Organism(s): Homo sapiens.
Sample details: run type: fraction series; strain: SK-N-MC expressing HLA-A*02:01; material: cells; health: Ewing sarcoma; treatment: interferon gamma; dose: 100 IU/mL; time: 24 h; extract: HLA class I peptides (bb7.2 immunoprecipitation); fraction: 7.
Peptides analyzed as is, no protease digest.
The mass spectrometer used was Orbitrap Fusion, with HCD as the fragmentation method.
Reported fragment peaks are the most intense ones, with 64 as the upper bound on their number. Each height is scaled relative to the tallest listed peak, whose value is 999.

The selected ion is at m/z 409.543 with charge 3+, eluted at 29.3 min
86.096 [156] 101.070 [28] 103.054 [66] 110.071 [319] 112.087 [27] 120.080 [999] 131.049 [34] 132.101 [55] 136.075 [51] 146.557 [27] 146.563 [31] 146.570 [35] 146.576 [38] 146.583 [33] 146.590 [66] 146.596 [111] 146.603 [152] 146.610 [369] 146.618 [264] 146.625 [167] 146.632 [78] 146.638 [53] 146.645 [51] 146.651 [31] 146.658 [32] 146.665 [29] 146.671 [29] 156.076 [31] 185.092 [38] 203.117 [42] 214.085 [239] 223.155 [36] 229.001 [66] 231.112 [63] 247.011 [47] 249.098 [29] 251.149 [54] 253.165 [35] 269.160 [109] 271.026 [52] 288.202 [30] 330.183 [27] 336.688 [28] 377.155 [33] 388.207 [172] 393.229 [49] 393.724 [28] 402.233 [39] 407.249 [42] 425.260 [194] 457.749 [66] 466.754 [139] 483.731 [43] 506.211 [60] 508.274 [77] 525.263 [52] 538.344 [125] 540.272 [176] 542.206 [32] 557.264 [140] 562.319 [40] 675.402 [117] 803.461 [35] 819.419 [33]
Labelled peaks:
imm(L/I)	86.10
imm(Q)	101.07
imm(H)	110.07
imm(R-NH3)	112.09
imm(F)	120.08
y1	132.10
b2-CH4SO	231.11
y2-H2O	251.15
y2	269.16
prec-CH4SO³⁺	388.21
y6-NH3²⁺	393.72
y6²⁺	402.23
y3-H2O	407.25
y3	425.26
y7-H2O²⁺	457.75
y7²⁺	466.75
y8-CH4SO²⁺	508.27
y4	538.34
y8²⁺	540.27
y5	675.40
y6	803.46
Interpretation: FM(+15.99)EQHIRHL
Certainty: 99%
Also possible: none in contention
Chemical formula: C54H83N17O14S
Calculated mass: 1225.6026 Da
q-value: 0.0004
Protein's organism: Homo sapiens
Neutral mass: 1225.607 Da
Order not shown by the fragments: none